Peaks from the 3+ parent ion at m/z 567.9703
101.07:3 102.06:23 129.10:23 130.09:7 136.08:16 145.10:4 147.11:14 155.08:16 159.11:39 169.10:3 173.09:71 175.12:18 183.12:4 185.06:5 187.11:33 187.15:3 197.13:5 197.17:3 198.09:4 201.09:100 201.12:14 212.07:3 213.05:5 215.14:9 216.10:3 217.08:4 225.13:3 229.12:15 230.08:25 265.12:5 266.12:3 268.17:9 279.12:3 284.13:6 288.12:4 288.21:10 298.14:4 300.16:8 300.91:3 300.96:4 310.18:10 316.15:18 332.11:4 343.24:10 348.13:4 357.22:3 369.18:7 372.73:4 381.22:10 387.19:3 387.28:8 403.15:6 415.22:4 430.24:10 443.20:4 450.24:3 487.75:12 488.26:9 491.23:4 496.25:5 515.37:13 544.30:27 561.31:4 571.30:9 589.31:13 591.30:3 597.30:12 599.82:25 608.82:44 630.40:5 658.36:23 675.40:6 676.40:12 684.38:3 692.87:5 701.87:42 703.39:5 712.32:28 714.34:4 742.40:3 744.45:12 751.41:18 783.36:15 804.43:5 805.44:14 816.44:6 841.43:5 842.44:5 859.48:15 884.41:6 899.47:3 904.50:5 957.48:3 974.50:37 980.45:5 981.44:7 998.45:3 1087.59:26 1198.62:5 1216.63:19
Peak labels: 175.12 is y1 +R; 288.21 is y2 +I; 387.28 is y3 +V; 515.37 is y4 +K; 630.40 is y5 +D; 744.45 is y6 +N; 372.73 is y6²⁺; 859.48 is y7 +D; 430.24 is y7²⁺; 974.50 is y8 +D; 487.75 is y8²⁺; 1087.59 is y9 +L; 544.30 is y9²⁺; 1216.63 is y10 +E; 608.82 is y10²⁺; 658.36 is y11²⁺ +V; 701.87 is y12²⁺ +S; 751.41 is y13²⁺ +V; 201.09 is b2 +AE; 300.16 is b3 +V; 387.19 is b4 +S; 957.48 is y8-NH3; 1198.62 is y10-H2O; 599.82 is y10-H2O²⁺; 692.87 is y12-H2O²⁺; 742.40 is y13-H2O²⁺; 369.18 is b4-H2O; 597.30 is b6-H2O; 173.09 is a2; 159.11 is internal VS-CO; 169.10 is internal VS-H2O; 187.11 is internal VS; 229.12 is internal EV; 230.08 is internal DN; 298.14 is internal EVS-H2O; 316.15 is internal EVS; 415.22 is internal EVSV; 102.06 is imm. E
Hits:
1. AEVSVELDDNDKVIR: 0.99
Molecular formula: C71H120N20O28
Precursor mass error: +18.2 ppm
Intensity explained: 64%
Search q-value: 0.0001
Order not shown by the fragments: A1-E2
Likely co-fragmented peptide: KIDMTLNTADTDAYK/3 at m/z 567.29, with 147.11 is y1; 310.18 is y2; 357.22 is b3; 381.22 is y3; 488.26 is b4; 496.25 is y4; 589.31 is b5; 712.32 is y6; 783.36 is y7; 816.44 is b7; 884.41 is y8

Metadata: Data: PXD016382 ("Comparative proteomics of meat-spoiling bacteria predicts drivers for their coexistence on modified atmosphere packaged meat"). The sample: material: bacterial cells; medium: meat simulation medium; time: exponential growth phase. Proteins were digested with trypsin. Spectra from Q Exactive HF-X, fragmentation method HCD.